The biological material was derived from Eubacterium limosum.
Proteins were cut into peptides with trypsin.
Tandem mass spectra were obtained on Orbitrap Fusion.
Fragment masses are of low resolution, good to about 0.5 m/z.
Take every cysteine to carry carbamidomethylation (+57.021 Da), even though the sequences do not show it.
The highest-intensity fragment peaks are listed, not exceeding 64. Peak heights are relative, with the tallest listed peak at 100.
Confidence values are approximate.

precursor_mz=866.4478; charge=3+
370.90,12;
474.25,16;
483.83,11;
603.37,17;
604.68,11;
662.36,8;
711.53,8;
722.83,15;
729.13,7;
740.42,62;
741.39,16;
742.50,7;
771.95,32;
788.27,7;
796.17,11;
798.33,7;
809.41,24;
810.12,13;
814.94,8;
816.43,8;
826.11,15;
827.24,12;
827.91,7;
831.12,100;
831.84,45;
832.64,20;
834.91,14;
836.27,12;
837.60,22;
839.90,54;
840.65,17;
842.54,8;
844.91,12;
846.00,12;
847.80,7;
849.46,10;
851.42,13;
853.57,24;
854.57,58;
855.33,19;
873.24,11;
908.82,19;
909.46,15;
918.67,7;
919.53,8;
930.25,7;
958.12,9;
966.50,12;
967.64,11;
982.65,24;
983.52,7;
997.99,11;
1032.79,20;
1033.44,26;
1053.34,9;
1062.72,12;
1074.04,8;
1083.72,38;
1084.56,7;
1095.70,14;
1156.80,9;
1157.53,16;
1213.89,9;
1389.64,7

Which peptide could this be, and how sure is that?
GNLFTTFYSKDDIELIHESVLR
Confidence in the match: confident
Not ruled out: none close

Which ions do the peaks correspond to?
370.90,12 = y6++;
474.25,16 = y4;
483.83,11 = y8++;
603.37,17 = y5;
604.68,11 = unknown;
662.36,8 = y11++;
711.53,8 = unknown;
722.83,15 = y18+++;
729.13,7 = unknown;
740.42,62 = y6;
741.39,16 = y6 iso1;
742.50,7 = unknown;
771.95,32 = y19+++;
788.27,7 = unknown;
796.17,11 = unknown;
798.33,7 = unknown;
809.41,24 = unknown;
810.12,13 = unknown;
814.94,8 = unknown;
816.43,8 = b14++;
826.11,15 = unknown;
827.24,12 = unknown;
827.91,7 = y14++;
831.12,100 = unknown;
831.84,45 = unknown;
832.64,20 = unknown;
834.91,14 = unknown;
836.27,12 = unknown;
837.60,22 = unknown;
839.90,54 = unknown;
840.65,17 = unknown;
842.54,8 = unknown;
844.91,12 = unknown;
846.00,12 = unknown;
847.80,7 = y21+++;
849.46,10 = unknown;
851.42,13 = unknown;
853.57,24 = y7;
854.57,58 = unknown;
855.33,19 = unknown;
873.24,11 = b15++;
908.82,19 = unknown;
909.46,15 = y15++;
918.67,7 = unknown;
919.53,8 = unknown;
930.25,7 = unknown;
958.12,9 = unknown;
966.50,12 = y8;
967.64,11 = unknown;
982.65,24 = y16++;
983.52,7 = unknown;
997.99,11 = b17++;
1032.79,20 = unknown;
1033.44,26 = y17++;
1053.34,9 = unknown;
1062.72,12 = b18++;
1074.04,8 = unknown;
1083.72,38 = y18++;
1084.56,7 = unknown;
1095.70,14 = y9;
1156.80,9 = unknown;
1157.53,16 = y19++;
1213.89,9 = y20++;
1389.64,7 = b12